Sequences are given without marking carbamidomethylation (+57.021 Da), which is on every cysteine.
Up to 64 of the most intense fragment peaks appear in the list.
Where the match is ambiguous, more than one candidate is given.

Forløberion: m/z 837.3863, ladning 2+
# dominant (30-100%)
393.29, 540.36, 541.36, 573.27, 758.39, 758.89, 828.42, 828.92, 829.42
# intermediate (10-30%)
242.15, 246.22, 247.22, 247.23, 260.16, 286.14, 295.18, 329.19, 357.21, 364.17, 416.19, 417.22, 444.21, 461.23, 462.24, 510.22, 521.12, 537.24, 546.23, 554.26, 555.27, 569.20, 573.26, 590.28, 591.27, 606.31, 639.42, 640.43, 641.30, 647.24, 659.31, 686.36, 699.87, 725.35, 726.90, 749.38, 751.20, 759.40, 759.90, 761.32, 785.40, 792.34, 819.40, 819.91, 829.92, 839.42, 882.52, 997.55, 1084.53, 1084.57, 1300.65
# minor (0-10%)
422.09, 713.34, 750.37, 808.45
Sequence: SATNSESDNEVFFVK - high, 99%
Precursor mass error: +0.0 ppm
Explained intensity: 37%
Species: Saccharomyces cerevisiae
Neutral mass: 1672.758 Da
Order not fixed by the main ion series: S1-A2, N9-E10, V14-K15
Marked peaks: 540.36 (y4), 828.42 (p-H2O^2), 758.39 (y13^2), 393.29 (y3), 573.27 (b6-NH3), 1084.57 (y9), 590.28 (b6), 639.42 (y5), 260.16 (b3), 882.52 (y7), 792.34 (b8), 659.31 (b7-H2O), 997.55 (y8), 444.21 (b5-NH3), 357.21 (b4-NH3), 461.23 (b5), 640.43 (y5 isotope), 1300.65 (y11), 242.15 (b3-H2O), 246.22 (y2)

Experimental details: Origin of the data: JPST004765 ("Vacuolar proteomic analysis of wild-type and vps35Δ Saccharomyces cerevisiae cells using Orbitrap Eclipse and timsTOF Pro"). Sample origin: Saccharomyces cerevisiae. Proteins were proteolysed with trypsin. Low-resolution MS/MS; allow 0.5 m/z on fragment masses.